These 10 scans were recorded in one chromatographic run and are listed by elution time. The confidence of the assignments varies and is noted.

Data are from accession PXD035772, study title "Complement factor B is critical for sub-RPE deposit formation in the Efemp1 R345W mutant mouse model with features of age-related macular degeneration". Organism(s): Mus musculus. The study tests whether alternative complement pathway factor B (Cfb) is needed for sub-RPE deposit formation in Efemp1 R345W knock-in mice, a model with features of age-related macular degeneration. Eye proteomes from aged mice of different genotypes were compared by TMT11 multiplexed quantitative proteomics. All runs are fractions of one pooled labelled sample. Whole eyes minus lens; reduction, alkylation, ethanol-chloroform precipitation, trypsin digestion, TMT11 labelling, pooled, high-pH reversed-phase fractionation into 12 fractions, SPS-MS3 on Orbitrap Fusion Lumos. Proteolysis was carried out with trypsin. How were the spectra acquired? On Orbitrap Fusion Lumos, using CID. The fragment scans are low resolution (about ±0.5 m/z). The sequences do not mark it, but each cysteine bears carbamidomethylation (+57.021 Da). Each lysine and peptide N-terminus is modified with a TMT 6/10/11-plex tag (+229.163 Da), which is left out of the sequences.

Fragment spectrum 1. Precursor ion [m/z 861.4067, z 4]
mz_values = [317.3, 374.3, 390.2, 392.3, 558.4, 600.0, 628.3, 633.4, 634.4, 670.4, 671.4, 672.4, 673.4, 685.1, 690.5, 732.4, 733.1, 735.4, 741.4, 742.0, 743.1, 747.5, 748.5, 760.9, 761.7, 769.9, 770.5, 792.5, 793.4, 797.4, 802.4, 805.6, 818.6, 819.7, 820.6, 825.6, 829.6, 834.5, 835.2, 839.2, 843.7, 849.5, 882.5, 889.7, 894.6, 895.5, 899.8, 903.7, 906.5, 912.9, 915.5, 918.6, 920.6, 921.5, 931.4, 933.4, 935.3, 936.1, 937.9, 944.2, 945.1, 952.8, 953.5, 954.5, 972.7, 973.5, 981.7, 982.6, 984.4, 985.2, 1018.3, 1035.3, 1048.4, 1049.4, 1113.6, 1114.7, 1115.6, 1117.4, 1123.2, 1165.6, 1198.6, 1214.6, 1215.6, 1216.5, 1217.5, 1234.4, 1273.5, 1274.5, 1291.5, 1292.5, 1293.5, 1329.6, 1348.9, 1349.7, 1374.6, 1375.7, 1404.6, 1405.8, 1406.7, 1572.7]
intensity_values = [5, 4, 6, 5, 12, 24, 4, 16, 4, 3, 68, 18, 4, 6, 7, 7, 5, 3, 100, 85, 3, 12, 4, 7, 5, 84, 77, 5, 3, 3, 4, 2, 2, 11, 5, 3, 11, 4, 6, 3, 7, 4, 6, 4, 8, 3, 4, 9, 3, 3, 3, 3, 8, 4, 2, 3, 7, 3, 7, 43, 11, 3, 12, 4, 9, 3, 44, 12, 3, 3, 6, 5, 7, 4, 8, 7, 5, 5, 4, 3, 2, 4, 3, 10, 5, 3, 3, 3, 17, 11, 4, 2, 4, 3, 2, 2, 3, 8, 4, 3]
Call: unknown

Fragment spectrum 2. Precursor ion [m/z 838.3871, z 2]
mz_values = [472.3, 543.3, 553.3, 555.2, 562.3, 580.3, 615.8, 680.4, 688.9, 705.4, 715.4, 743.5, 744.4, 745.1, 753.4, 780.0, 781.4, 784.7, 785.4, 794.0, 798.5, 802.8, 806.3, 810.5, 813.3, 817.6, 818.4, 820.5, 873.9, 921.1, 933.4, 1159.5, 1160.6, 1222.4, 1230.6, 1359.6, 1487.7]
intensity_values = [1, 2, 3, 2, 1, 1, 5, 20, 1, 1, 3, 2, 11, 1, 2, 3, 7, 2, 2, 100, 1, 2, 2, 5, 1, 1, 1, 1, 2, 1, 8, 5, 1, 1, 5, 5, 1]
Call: ELACDDPEAEQVA
Probability correct: 90%
PTMs: only the fixed ones; Precursor error: -0.8 ppm; Share of listed intensity explained: 28%
Ions assigned: y7 = 743.5, b3 = 543.3, b6 = 933.4, b8 = 1159.5, b9 = 1230.6, b10 = 1359.6, b10++ = 680.4, b11 = 1487.7, b11++ = 744.4, b8 M+1 = 1160.6

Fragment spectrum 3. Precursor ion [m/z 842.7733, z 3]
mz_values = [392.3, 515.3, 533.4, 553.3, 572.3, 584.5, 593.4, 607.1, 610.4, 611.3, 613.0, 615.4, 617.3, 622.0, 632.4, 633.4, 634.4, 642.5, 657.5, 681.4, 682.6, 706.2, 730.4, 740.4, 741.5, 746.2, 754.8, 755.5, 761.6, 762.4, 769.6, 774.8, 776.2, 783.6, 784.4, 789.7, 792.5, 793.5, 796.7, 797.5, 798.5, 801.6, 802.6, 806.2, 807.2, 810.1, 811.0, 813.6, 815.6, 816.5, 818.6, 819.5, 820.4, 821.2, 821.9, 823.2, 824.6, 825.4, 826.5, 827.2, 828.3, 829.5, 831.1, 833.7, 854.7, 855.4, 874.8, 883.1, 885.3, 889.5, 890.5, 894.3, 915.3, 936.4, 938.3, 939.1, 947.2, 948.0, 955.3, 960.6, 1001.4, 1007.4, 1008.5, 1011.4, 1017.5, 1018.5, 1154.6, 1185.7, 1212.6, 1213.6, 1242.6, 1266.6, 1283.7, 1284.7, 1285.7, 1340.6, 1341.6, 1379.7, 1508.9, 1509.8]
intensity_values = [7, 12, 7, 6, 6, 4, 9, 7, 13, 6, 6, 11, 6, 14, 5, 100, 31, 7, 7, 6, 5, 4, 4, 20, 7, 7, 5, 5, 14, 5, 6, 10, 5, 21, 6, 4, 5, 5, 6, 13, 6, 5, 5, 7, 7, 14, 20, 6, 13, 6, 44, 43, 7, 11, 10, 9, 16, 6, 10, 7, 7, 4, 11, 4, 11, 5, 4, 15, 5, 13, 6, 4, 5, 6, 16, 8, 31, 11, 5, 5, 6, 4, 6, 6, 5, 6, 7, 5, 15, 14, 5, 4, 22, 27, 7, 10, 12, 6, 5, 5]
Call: unknown

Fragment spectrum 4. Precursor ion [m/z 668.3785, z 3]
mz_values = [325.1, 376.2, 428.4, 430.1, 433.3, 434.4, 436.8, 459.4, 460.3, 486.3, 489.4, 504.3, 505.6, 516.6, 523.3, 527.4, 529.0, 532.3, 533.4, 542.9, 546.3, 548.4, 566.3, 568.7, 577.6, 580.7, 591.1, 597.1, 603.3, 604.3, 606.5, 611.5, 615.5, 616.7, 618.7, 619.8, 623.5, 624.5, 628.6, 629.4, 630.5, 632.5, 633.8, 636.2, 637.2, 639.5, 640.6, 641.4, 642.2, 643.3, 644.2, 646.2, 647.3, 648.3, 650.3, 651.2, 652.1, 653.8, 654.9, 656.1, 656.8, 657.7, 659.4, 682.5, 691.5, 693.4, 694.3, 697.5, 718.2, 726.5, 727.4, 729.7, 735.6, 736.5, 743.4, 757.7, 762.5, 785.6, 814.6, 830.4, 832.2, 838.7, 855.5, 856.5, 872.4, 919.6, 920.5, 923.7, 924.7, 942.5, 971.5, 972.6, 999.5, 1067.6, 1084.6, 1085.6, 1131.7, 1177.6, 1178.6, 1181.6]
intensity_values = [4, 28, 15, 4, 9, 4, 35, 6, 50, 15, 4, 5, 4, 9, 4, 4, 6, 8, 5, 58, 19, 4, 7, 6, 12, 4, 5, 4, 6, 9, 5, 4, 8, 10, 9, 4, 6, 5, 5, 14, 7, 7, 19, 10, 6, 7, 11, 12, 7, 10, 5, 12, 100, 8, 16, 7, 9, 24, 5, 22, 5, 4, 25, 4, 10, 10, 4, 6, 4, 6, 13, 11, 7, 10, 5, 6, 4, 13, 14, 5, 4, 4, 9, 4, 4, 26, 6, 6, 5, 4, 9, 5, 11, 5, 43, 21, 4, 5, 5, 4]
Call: RLEEDVLPEM(ox)GIK
Probability correct: 98%
PTMs: oxidation on M10; Precursor error: -1.9 ppm; Share of listed intensity explained: 48%
Ions assigned: y1 = 376.2, y2 = 489.4, y3 = 546.3, y4 = 693.4, y6 = 919.6, y6++ = 460.3, y7++ = 516.6, y8 = 1131.7, y8++ = 566.3, b5 = 872.4, b5++ = 436.8, b6 = 971.5, b6++ = 486.3, b7 = 1084.6, b7++ = 542.9, b8 = 1181.6, b9++ = 656.1, b10++ = 729.7, b12++ = 814.6, b5-NH3 = 855.5, b9-H2O++ or b9-NH3++ = 647.3, y4 M+1 = 694.3, b5-NH3 M+1 = 856.5, y6 M+1 = 920.5, b6 M+1 = 972.6, b7 M+1 = 1085.6

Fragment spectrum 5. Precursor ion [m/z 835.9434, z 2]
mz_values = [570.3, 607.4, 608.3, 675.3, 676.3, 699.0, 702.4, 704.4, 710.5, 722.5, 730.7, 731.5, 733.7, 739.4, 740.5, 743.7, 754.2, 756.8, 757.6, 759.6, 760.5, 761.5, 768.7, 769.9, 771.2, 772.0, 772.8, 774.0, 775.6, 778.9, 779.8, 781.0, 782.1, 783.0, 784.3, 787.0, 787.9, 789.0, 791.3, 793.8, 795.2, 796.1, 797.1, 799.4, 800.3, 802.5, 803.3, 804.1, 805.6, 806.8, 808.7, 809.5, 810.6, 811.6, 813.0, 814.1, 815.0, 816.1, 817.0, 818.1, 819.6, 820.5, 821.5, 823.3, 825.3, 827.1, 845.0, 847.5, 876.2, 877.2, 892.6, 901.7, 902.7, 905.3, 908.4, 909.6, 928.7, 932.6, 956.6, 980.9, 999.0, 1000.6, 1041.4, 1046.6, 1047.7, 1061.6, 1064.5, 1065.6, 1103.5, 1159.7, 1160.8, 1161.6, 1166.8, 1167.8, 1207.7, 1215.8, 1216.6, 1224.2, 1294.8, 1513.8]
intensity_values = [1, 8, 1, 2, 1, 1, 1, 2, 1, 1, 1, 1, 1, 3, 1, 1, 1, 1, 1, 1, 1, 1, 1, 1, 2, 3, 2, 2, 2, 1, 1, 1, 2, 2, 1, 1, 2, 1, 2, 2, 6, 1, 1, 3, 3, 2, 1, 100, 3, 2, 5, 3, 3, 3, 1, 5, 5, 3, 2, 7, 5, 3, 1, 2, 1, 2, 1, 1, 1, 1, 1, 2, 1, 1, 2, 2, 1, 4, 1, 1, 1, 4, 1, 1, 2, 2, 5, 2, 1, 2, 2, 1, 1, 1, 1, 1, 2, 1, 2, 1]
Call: M(ox)FTNPLDSSGK
Probability correct: 45%
Ions assigned: b4 = 739.4, b7 = 1064.5, y4 or b3-H2O = 607.4, prec-H2O++ = 827.1, b4 M+1 = 740.5, b7 M+1 = 1065.6

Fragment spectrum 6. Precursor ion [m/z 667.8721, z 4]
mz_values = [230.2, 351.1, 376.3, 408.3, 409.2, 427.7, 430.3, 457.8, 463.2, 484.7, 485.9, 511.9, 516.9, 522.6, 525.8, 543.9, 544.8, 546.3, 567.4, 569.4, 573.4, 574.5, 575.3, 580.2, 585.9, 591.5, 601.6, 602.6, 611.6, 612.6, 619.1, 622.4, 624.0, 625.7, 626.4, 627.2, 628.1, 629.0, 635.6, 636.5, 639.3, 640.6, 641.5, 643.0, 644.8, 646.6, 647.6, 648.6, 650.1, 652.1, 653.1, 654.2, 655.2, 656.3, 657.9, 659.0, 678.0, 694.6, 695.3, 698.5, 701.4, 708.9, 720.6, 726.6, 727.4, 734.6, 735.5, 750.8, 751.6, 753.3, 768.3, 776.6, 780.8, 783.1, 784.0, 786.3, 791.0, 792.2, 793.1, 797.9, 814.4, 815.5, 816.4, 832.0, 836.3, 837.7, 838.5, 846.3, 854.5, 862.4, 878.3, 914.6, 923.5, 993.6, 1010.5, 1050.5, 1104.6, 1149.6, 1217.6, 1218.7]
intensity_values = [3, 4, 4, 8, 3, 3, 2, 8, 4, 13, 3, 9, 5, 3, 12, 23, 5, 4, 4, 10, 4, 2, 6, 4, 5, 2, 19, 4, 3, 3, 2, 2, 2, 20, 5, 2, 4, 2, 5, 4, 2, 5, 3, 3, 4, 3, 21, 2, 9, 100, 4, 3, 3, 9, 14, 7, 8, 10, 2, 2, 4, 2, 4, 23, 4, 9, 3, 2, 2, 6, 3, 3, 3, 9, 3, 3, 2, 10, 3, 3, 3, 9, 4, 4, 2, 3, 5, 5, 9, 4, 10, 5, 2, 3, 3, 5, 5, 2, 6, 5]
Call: ETLQNVW(kyn)IHLDGP(ox)GVMRPK
Probability correct: 75%
Other possibilities: ETLQNVW(kyn)IHLDGPGVM(ox)RPK, probability 10%
Localization is not certain.
Ions assigned, assuming the first: y1 = 376.3, y8++ = 543.9, y9++ = 601.6, y10++ = 657.9, y11++ = 726.6, y11+++ = 484.7, y13++ = 878.3, b3 = 573.4, b4 = 701.4, b5 = 815.5, b5++ = 408.3, b6 = 914.6, b6++ = 457.8, b7 = 1104.6, b8 = 1217.6, b10++ = 734.6, b11++ = 792.2, y12++ or b11-H2O++ = 783.1, b5 M+1 = 816.4, b8 M+1 = 1218.7

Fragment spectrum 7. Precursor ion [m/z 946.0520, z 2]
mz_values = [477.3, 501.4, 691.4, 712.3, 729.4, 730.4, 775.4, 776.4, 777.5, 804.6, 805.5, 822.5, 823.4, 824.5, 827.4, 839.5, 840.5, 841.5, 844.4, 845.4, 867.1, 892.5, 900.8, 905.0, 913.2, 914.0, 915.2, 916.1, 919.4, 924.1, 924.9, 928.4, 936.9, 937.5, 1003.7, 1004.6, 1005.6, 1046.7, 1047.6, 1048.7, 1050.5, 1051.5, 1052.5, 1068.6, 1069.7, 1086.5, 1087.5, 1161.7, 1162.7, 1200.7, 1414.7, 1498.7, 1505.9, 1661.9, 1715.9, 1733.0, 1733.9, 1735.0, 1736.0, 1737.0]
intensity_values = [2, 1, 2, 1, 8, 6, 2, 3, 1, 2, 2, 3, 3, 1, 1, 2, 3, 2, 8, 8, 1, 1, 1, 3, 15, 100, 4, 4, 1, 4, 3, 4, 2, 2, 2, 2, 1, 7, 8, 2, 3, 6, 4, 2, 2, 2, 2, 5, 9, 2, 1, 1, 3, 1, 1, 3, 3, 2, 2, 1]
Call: RDIDDLELTLTK as its M+1 isotope
Probability correct: 90%
PTMs: only the fixed ones; Share of listed intensity explained: 11%
Ions assigned: y2 = 477.3, y7 = 1046.7, y8 = 1161.7, b4 = 729.4, b5 = 844.4

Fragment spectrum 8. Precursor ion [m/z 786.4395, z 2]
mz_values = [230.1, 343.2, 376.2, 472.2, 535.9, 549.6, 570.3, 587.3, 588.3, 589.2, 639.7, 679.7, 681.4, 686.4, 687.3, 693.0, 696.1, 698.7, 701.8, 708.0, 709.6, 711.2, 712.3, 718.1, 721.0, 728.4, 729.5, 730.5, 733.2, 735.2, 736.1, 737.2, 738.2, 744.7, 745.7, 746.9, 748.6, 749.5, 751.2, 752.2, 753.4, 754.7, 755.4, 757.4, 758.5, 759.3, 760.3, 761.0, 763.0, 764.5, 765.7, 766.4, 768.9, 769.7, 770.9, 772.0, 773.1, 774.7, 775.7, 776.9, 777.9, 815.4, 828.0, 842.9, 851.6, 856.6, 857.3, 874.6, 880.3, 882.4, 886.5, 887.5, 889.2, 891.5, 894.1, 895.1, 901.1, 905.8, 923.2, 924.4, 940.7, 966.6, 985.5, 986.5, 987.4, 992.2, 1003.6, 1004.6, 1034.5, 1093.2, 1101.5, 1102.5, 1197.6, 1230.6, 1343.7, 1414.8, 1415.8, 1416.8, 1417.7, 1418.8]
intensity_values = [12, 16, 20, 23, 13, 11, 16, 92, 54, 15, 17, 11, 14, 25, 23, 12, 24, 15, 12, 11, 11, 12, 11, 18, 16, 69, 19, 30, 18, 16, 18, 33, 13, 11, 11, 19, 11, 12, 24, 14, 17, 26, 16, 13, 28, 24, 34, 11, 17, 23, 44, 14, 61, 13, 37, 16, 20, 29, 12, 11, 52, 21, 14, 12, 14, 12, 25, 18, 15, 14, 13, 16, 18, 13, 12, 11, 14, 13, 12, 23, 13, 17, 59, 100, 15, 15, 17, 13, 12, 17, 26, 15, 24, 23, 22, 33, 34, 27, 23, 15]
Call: LEDGIEFYK
Probability correct: 55%
Ions assigned: y1 = 376.2, y3 = 686.4, y4 = 815.4, y6 = 985.5, b1 = 343.2, b2 = 472.2, b3 = 587.3, b5 = 757.4, b6 = 886.5, prec-H2O++ = 777.9

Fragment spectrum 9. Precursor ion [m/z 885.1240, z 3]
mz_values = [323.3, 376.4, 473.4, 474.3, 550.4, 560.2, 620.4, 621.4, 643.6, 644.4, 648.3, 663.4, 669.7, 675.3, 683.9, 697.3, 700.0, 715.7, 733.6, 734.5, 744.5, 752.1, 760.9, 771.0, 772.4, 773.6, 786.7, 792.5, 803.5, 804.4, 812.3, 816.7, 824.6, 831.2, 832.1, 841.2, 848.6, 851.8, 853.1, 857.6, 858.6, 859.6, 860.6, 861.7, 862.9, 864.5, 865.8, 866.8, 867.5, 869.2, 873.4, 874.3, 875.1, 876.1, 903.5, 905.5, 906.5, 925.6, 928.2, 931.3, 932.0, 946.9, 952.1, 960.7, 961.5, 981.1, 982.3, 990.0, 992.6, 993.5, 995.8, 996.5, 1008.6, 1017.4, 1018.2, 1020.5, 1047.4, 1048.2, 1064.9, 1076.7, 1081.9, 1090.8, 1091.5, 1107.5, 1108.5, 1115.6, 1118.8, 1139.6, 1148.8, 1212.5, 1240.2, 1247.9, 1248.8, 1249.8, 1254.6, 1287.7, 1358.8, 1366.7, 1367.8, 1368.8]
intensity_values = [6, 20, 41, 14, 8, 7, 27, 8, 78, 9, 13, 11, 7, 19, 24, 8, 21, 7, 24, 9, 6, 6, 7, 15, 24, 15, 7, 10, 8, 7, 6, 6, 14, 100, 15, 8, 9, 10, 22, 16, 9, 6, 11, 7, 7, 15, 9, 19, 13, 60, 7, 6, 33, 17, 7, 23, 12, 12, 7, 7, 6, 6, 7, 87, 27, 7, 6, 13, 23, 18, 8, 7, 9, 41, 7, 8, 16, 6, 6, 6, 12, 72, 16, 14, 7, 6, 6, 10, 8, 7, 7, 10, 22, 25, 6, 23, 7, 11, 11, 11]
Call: SRPQTGN(deam)EADLFDSGDIFPK
Probability correct: 55%
Other possibilities: SRPQ(deam)TGNEADLFDSGDIFPK, probability 25%; SRPQTGNEADLFDSGDIFPK as its M+1 isotope, probability 10%
Ions assigned, assuming the first: y1 = 376.4, y3 = 620.4, y4 = 733.6, y5 = 848.6, y6 = 905.5, y7 = 992.6, y8 = 1107.5, y9 = 1254.6, y10 = 1367.8, b10++ = 643.6, b13++ = 831.2, b14++ = 875.1, b15++ = 903.5, b16++ = 960.7, b17++ = 1017.4, b19++ = 1139.6, b17-H2O++ = 1008.6, y2 or b2 = 473.4, y18++ or b18++ = 1090.8, y3 M+1 = 621.4, y4 M+1 = 734.5, y6 M+1 = 906.5, y7 M+1 = 993.5, y8 M+1 = 1108.5, y10 M+1 = 1368.8

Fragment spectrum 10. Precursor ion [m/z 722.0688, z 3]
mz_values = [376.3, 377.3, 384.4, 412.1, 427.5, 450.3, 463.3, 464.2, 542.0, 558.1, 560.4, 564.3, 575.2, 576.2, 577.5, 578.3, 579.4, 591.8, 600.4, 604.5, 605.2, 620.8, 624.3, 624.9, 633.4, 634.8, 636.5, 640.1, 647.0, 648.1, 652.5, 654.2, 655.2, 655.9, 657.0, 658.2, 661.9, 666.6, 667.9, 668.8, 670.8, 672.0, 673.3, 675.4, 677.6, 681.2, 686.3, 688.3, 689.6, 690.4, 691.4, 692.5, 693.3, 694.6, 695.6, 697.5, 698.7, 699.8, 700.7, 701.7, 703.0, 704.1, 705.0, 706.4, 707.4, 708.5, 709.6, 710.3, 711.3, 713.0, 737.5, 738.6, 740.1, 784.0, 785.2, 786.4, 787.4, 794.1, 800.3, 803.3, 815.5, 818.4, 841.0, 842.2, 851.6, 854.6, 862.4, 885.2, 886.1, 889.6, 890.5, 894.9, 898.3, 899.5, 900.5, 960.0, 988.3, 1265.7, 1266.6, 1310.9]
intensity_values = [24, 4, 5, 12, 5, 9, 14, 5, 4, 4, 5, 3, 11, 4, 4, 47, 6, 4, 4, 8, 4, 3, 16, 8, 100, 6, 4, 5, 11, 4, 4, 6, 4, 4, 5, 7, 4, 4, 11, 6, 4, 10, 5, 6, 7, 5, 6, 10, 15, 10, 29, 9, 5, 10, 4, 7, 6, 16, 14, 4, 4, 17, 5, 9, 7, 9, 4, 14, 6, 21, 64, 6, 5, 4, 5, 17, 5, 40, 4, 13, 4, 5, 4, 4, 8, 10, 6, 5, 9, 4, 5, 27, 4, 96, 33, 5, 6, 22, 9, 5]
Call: VLN(deam)ASAIPEGQYIDSK
Probability correct: 85%
PTMs: deamidation on N3; Precursor error: +0.8 ppm; Share of listed intensity explained: 55%
Ions assigned: y1 = 376.3, y2 = 463.3, y3 = 578.3, y4 = 691.4, y5 = 854.6, y9 = 1265.7, y9++ = 633.4, b6 = 786.4, b7 = 899.5, b7++ = 450.3, b11++ = 655.9, b12++ = 737.5, b13++ = 794.1, b15++ = 894.9, y9-H2O++ = 624.3, b11-H2O++ = 647.0, b15-H2O++ = 886.1, y1 M+1 = 377.3, y2 M+1 = 464.2, y3 M+1 = 579.4, y4 M+1 = 692.5, b6 M+1 = 787.4, b7 M+1 = 900.5, y9 M+1 = 1266.6